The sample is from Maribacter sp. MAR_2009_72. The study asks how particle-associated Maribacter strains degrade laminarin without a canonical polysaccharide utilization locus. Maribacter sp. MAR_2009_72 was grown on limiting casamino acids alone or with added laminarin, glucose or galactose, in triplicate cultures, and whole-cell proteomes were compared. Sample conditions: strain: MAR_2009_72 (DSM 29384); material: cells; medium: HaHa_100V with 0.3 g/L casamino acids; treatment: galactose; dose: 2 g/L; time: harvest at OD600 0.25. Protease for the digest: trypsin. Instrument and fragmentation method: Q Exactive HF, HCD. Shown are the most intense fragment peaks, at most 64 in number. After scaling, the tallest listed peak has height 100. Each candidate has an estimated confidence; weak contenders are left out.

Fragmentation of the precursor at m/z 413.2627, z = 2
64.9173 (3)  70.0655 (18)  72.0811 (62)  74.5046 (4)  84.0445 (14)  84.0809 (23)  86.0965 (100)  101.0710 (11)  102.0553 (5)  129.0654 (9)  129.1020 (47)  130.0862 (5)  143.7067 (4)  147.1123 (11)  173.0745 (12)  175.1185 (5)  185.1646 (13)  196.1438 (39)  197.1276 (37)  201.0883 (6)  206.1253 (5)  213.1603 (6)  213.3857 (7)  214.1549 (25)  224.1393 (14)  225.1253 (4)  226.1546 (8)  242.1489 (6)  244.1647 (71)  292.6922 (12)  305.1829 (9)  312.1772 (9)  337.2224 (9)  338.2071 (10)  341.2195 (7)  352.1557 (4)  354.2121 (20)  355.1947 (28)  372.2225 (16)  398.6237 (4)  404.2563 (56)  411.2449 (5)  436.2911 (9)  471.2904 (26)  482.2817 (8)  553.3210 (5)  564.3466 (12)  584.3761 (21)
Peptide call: QILVQPK
Chance of being right: 0.99
Chemical formula: C38H68N10O10
Theoretical neutral mass: 824.5120 Da
Precursor mass error: -1.4 ppm
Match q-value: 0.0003
Neutral mass: 824.511 Da
Order not shown by the fragments: Q1-I2
Matched peaks: imm L/I (86.0965), y2 (244.1647), imm V (72.0811), prec-18^2+ (404.2563), y1-18 (129.1020), y3-17 (355.1947), y4 (471.2904), a2 (214.1549), imm K-17 (84.0809), y5 (584.3761), y3-18 (354.2121), imm P (70.0655), y3 (372.2225), imm Q-17 (84.0445), b2-18 (224.1393), internal LV-28 (185.1646), b5-18 (564.3466), y5^2+ (292.6922), a1 (101.0710), y1 (147.1123), b3-17 (338.2071), b4-18 (436.2911), b3-18 (337.2224), y2-18 (226.1546), internal LVQ (341.2195), internal LV (213.1603), b2 (242.1489), y1-17 (130.0862), b2-17 (225.1253)